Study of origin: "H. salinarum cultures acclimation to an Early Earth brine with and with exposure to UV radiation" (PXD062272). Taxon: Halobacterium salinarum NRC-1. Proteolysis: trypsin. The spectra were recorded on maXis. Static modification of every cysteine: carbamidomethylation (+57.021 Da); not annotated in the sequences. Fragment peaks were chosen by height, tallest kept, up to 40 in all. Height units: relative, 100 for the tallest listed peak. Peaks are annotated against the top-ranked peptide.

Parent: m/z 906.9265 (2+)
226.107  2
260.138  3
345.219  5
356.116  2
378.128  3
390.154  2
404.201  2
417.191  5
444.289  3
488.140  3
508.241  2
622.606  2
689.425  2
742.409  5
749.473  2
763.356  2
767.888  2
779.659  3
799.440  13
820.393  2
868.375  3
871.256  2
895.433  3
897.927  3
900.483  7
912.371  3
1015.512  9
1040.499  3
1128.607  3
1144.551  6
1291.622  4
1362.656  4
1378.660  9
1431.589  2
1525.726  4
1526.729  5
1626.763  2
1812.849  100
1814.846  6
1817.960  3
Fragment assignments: 260.138 is a2, 345.219 is y3, 417.191 is b3-H2O, 444.289 is y4, 742.409 is y7, 763.356 is y14^2+, 799.440 is y8, 897.927 is precursor-H2O^2+, 900.483 is y9, 1015.512 is y10, 1144.551 is y11, 1291.622 is y12, 1378.660 is y13, 1525.726 is y14, 1526.729 is y14 isotope, 1626.763 is y15, 1812.849 is precursor
Interpretation: WTFSFEDTGPNSVGLR
Probability: 0.99
Other candidates: none found
Calculated mass: 1811.8479 Da; Bonds covered: 11 of 15; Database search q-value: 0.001; Protein's organism: Halobacterium salinarum; Residues the ladder does not order: P10-S12, G14-R16